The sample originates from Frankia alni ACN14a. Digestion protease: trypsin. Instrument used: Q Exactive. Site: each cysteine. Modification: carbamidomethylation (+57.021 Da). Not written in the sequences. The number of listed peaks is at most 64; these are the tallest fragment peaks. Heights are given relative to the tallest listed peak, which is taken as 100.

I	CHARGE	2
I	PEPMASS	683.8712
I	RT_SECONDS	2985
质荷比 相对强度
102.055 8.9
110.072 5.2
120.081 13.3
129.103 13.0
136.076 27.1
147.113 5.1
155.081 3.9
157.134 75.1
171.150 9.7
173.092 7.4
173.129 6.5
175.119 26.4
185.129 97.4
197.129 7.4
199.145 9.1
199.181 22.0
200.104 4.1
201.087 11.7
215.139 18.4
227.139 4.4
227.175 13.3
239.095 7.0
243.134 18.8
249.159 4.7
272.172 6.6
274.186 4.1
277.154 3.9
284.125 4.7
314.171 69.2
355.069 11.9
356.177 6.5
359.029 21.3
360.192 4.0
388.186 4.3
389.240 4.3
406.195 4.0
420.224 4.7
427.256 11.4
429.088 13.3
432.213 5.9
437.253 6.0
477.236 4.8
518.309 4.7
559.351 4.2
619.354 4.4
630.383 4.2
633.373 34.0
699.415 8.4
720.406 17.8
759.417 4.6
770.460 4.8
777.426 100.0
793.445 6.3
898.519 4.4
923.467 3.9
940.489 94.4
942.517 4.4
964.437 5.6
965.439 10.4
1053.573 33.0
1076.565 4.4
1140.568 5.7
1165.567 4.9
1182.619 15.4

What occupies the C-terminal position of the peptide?
The residue is arginine (R).

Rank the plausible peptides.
{"ALELYGSPVYVR": "99%"}

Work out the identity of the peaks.
175.119 (y1), 274.186 (y2), 437.253 (y3), 633.373 (y5), 720.406 (y6), 777.426 (y7), 940.489 (y8), 1053.573 (y9), 1182.619 (y10), 185.129 (b2), 314.171 (b3), 427.256 (b4), 420.224 (y3-NH3), 518.309 (y4-H2O), 759.417 (y7-H2O), 923.467 (y8-NH3), 157.134 (a2), 197.129 (internal PV), 215.139 (internal LE-CO), 243.134 (internal LE), 249.159 (internal LY-CO), 277.154 (internal LY), 360.192 (internal PVY), 388.186 (internal ELY-H2O), 406.195 (internal ELY), 102.055 (imm E), 136.076 (imm Y)

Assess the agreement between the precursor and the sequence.
Theoretical m/z 683.8719; mass error -1.0 ppm.

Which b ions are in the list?
b2, b3 and b4.

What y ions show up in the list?
y1, y2, y3, y5, y6, y7, y8, y9 and y10.

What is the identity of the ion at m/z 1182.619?
The signal at m/z 1182.619 is annotated y10: the last 10 residues (ELYGSPVYVR), charge 1+.